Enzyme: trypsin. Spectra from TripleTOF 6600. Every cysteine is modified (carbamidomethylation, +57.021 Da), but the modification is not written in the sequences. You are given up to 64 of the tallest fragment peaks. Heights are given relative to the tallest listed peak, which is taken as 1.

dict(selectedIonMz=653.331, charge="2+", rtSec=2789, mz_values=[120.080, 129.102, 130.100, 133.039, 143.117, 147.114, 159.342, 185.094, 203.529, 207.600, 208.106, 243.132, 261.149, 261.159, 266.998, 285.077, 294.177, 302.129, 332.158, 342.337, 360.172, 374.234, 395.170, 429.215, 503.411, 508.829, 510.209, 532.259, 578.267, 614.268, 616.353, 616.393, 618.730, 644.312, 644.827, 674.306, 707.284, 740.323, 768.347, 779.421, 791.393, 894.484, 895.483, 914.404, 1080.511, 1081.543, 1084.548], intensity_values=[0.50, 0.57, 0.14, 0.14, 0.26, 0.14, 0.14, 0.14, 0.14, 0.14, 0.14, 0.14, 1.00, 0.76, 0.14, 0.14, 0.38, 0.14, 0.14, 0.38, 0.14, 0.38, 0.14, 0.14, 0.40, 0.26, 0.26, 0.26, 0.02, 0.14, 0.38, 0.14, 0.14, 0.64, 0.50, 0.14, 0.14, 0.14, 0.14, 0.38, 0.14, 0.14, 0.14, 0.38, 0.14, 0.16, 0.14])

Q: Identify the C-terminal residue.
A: That is lysine (K).

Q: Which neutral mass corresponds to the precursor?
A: A neutral mass of 1304.647 Da follows from (m/z − 1.00728) × 2.

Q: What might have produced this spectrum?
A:
#1 QPWDYIEIGGK, 0.99

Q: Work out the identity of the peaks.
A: 129.102 -> y1-H2O+ | 147.114 -> y1+ | 208.106 -> b2-H2O+ | 243.132 -> y5-H2O++ | 261.159 -> y3+ | 374.234 -> y4+ | 395.170 -> b3-NH3+ | 510.209 -> b4-NH3+ | 532.259 -> y9-NH3++ | 616.353 -> y6+ | 644.312 -> p-H2O++ | 644.827 -> p-NH3++ | 779.421 -> y7+ | 894.484 -> y8+ | 895.483 -> y8+ M+1 | 914.404 -> b7-H2O+ | 1080.511 -> y9+ | 1084.548 -> b9-H2O+

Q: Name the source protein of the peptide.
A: Protein trichome birefringence-like 41 (TBL41_3, A0A438FHI4), residues 528 to 538; the same sequence is also encoded elsewhere (other genes: 3).

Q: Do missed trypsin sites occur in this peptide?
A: No, none.

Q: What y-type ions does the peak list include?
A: y1, y3, y4, y6, y7, y8 and y9.